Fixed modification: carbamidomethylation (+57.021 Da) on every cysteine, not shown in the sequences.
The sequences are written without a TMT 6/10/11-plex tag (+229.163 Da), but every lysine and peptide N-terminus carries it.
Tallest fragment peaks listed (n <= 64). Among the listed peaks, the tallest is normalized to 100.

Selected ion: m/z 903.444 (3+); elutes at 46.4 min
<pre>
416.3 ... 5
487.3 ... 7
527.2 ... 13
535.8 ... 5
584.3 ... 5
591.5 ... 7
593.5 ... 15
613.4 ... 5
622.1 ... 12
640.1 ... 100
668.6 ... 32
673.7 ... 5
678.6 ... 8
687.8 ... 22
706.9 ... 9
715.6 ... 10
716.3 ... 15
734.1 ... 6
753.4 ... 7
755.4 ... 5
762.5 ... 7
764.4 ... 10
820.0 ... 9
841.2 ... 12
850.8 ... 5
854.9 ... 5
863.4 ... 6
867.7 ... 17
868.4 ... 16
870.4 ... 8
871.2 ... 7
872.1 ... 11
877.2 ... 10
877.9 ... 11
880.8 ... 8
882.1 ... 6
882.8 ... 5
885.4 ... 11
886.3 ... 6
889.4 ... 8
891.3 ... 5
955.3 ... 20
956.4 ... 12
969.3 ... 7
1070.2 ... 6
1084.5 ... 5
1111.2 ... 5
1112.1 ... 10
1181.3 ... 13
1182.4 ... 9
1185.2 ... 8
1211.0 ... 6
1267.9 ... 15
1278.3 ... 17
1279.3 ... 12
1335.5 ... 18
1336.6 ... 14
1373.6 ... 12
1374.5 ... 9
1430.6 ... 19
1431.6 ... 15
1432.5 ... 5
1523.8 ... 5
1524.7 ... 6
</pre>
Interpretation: TIHTASETN(deam)GMGPPEGGPQEAQLR (confidence 98%)
Formula: C110[13C]4H183N32[15N]O41S | Calculated mass: 2707.3074 Da | Explained intensity: 66% | Backbone bonds with an ion: 13 of 23 | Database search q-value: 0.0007 | Protein's organism: Homo sapiens
Matched peaks: 487.3: y4, 841.2: y7, 955.3: y9, 1084.5: y10, 1181.3: y11, 1278.3: y12, 640.1: y12++, 1335.5: y13, 668.6: y13++, 762.5: y15++, 820.0: y16++, 870.4: y17++, 1070.2: b8, 535.8: b8++, 593.5: b9++, 622.1: b10++, 1373.6: b11, 1430.6: b12, 716.3: b12++, 764.4: b13++, 877.9: b15++, 1111.2: b20++, 1211.0: b22++, 1267.9: b23++, 706.9: b12-H2O++, 868.4: b15-H2O++, 956.4: y9 isotope, 1182.4: y11 isotope, 1279.3: y12 isotope, 1336.6: y13 isotope, 1374.5: b11 isotope, 1431.6: b12 isotope

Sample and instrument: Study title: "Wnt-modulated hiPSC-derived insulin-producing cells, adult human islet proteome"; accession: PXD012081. The sample is from Homo sapiens. Sample conditions: run type: fraction series; material: hiPSC-derived pancreatic endocrine cells and adult pancreatic islets (mixed in TMT pool); extract: basic pH reversed-phase peptide fraction. Peptides were generated by digestion with trypsin. Recorded with CID fragmentation (instrument: Orbitrap Fusion). Fragment tolerance: 0.5 m/z.